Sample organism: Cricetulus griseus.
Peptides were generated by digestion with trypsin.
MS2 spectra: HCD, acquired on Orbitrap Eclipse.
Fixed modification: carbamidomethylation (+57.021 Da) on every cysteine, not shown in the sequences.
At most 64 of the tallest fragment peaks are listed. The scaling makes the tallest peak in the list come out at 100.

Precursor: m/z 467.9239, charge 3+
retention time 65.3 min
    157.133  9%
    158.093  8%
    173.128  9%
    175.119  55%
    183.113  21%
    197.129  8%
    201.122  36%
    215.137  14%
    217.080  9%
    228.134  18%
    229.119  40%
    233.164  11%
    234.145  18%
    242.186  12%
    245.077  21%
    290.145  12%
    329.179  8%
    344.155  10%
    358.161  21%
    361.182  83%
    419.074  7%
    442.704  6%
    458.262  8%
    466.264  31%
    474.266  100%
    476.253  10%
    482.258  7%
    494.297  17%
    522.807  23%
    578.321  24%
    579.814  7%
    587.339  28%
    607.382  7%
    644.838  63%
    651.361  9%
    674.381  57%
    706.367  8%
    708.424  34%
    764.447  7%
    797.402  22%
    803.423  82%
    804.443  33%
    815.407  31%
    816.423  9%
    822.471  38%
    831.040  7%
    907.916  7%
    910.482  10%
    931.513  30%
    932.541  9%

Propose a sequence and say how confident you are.
LDELKESILADR, near certain, 99%

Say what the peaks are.
175.12: y1 | 290.15: y2 | 361.18: y3 | 474.27: y4 | 674.38: y6 | 803.42: y7 | 931.51: y8 | 466.26: y8++ | 522.81: y9++ | 644.84: y11++ | 229.12: b2 | 358.16: b3 | 815.41: b7 | 158.09: y1-NH3 | 344.16: y3-NH3 | 329.18: y6-NH3++ | 578.32: y10-H2O++ | 797.40: b7-H2O | 910.48: b8-H2O | 201.12: a2 | 217.08: internal ES | 242.19: internal LK | 245.08: internal DE | 458.26: internal LKES
Likely also present: INTIFISK, 2+, precursor 468.28. Ions: 228.13: b2 | 234.15: y2 | 494.30: y4 | 607.38: y5 | 708.42: y6 | 822.47: y7